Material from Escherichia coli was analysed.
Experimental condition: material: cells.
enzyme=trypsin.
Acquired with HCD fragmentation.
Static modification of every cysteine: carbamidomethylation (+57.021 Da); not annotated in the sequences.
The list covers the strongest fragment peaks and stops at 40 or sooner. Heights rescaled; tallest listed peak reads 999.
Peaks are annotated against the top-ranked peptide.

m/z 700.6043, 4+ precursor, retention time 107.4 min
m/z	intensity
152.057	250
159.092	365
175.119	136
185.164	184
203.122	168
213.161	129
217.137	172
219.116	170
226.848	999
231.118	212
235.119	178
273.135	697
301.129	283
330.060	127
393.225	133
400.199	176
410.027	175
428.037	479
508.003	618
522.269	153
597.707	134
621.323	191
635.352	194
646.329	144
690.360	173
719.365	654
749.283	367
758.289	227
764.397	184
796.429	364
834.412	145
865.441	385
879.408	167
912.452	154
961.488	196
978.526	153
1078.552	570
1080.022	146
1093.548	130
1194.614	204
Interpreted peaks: immonium W at 159.092 | y1 at 175.119 | int(VM-CO) at 203.122 | int(VM) at 231.118 | int(PH) at 235.119 | a2 at 273.135 | b2 at 301.129 | y3 at 393.225 | b3 at 400.199 | y4 at 522.269 | y5 at 635.352 | y12 2+ at 719.365 | y6 at 764.397 | y7 at 865.441 | y16 2+ at 961.488 | y8 at 978.526 | b9 at 1078.552 | y9 at 1093.548
Ranking:
1) NWVMIPHVTHFDKTDITELEAFR (0.99)
Mods: none; Precursor mass error: +1.1 ppm; Share of listed intensity explained: 46%; Cleavages seen: 13 of 22; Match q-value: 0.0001; Protein: Dihydrolipoyllysine-residue acetyltransferase component of pyruvate dehydrogenase complex (aceF, P06959); Protein positions: 419-441; Organism: Escherichia coli; Neutral mass: 2798.388 Da; Order not fixed by the main ion series: N1-W2, M4-H7, V8-T9, H10-F11, D12-T14, A21-F22